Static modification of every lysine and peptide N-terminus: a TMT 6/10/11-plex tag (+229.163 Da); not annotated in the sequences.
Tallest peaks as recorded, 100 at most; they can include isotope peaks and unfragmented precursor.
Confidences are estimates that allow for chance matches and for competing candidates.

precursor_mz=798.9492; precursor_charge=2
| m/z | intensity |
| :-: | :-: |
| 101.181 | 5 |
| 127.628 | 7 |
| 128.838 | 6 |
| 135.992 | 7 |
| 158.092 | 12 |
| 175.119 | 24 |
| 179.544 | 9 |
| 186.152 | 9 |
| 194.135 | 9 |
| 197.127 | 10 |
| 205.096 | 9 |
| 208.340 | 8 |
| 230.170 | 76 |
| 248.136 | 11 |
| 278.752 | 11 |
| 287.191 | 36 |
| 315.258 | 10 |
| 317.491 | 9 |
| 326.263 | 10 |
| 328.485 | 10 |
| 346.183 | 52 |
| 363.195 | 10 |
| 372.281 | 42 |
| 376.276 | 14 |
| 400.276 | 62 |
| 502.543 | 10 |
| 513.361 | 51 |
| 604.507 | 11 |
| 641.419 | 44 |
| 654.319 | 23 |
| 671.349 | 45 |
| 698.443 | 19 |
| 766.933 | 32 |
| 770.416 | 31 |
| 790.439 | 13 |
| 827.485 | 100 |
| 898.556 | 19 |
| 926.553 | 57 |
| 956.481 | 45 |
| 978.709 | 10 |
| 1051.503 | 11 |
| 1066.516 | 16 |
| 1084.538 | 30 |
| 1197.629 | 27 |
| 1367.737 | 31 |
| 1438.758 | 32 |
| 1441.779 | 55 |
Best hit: GLLQGEVPVEGGGR
Confidence: 99%
Lower-ranked matches: n/a
Modifications: only the fixed ones | Chemical formula: C66[13C]4H118N19[15N]O22 | Theoretical neutral mass: 1595.8834 Da | Precursor mass error: +0.3 ppm | Share of listed intensity explained: 69% | Backbone bonds with an ion: 9 of 13 | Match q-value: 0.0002 | Residues whose order the peaks leave open: P8-E10
Fragment matches: y1 +R = 175.119, y4 +GGG = 346.183, y7 +PVE = 671.349, y8 +V = 770.416, y10 +GE = 956.481, y11 +Q = 1084.538, y12 +L = 1197.629, b1 +G = 287.191, b2 +L = 400.276, b3 +L = 513.361, b4 +Q = 641.419, b5 +G = 698.443, b6 +E = 827.485, b7 +V = 926.553, y1-NH3 = 158.092, y7-NH3 = 654.319, a2 = 372.281, a7 = 898.556, prec-NH3(2+) = 790.439, int. VP = 197.127, cleaved tag = 230.170

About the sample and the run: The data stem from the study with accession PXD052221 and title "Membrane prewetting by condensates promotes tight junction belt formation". Sample from Canis lupus familiaris. The sample: strain: MDCK-II. Protease used: trypsin. Data were collected on Orbitrap Fusion Lumos.